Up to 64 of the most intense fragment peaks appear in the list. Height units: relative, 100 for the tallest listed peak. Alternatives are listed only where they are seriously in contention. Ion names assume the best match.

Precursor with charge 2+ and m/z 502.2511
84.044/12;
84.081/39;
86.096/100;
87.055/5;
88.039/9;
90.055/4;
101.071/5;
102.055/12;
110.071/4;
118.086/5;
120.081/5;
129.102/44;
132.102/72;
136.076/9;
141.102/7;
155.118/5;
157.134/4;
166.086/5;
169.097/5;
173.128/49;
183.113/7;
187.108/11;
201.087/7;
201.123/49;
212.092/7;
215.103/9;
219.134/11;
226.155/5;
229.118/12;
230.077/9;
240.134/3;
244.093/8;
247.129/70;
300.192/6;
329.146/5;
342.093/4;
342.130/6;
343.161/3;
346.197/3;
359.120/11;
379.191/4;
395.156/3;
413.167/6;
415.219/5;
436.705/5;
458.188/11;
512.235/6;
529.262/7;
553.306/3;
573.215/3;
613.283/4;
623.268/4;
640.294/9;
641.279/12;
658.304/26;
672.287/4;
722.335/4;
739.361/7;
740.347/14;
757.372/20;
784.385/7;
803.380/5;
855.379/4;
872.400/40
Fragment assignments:
132.102,y1
247.129,y2
346.197,y3
803.380,y7
201.123,b2
300.192,b3
415.219,b4
529.262,b5
658.304,b6
757.372,b7
872.400,b8
229.118,y2-18
183.113,b2-18
512.235,b5-17
640.294,b6-18
641.279,b6-17
739.361,b7-18
740.347,b7-17
855.379,b8-17
173.128,a2
187.108,internal VD-28
215.103,internal VD
230.077,internal DN
244.093,internal NE
329.146,internal VDN
343.161,internal NEV
359.120,internal DNE
458.188,internal VDNE
84.044,immonium E-18
86.096,immonium L/I
87.055,immonium N
88.039,immonium D
102.055,immonium E
Suggested sequence: SLVDNEVDL (confidence 0.99)
Mods: none | Calculated monoisotopic mass: 1002.4870 Da | Precursor mass error: +0.7 ppm | Explained intensity: 73% | Bond coverage: 7 of 8 | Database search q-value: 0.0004 | Stretches of unproven order: S1-L2

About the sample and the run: Sample origin: Homo sapiens. The study characterises the HLA class I immunopeptidome of an Ewing sarcoma cell line expressing HLA-A*02:01 to find presented epitopes of the tumour-associated antigen LOXHD1. Cells were analysed before and after interferon gamma exposure, and the eluted peptides were fractionated into pools before LC-MS. Recorded for this sample: run type: fraction series; strain: SK-N-MC expressing HLA-A*02:01; material: cells; health: Ewing sarcoma; treatment: interferon gamma; dose: 100 IU/mL; time: 24 h; extract: HLA class I peptides (bb7.2 immunoprecipitation); fraction: 10. Protease digestion: not performed. Instrument used: Orbitrap Fusion. Fragmentation used: HCD.